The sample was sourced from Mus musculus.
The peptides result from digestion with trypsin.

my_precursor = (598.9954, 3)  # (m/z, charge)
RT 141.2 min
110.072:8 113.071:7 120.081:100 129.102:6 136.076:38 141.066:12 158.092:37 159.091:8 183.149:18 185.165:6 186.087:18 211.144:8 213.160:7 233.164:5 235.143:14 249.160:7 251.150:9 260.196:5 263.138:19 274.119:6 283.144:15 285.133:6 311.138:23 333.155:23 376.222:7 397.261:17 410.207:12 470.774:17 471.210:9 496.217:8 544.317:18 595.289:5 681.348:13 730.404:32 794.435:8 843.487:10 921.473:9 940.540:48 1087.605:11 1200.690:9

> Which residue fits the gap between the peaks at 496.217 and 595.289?
The residue matching the gap of 99.072 is valine (V), residue mass 99.068.

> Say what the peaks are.
immonium H = 110.072 | immonium F = 120.081 | y1-H2O = 129.102 | immonium Y = 136.076 | a2 = 158.092 | immonium W = 159.091 | int(PI-CO) = 183.149 | int(VL-CO) = 185.165 | b2 = 186.087 | int(PI) = 211.144 | int(VL) = 213.160 | int(YV-CO) = 235.143 | int(HL) = 251.150 | y2 = 260.196 | int(YV) = 263.138 | int(FY-CO) = 283.144 | int(FH) = 285.133 | int(FY) = 311.138 | b3 = 333.155 | int(YVL) = 376.222 | y3 = 397.261 | int(FYV) = 410.207 | y7++ = 470.774 | int(WFH) = 471.210 | b4 = 496.217 | y4 = 544.317 | b5 = 595.289 | int(PIWFH) = 681.348 | y5 = 730.404 | int(PIWFHL) = 794.435 | y6 = 843.487 | y7 = 940.540 | y8 = 1087.605 | y9 = 1200.690

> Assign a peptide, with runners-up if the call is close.
NAFYVLFPIWFHLK
Confidence: almost certain, 99%
Alternative assignments: none found

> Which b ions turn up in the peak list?
b2, b3, b4 and b5.

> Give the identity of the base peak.
m/z 120.081 = immonium F; the immonium ion of phenylalanine.

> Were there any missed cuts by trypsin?
No missed cleavages.

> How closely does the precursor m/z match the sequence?
The theoretical m/z is 598.9959, which gives an error of -0.8 ppm.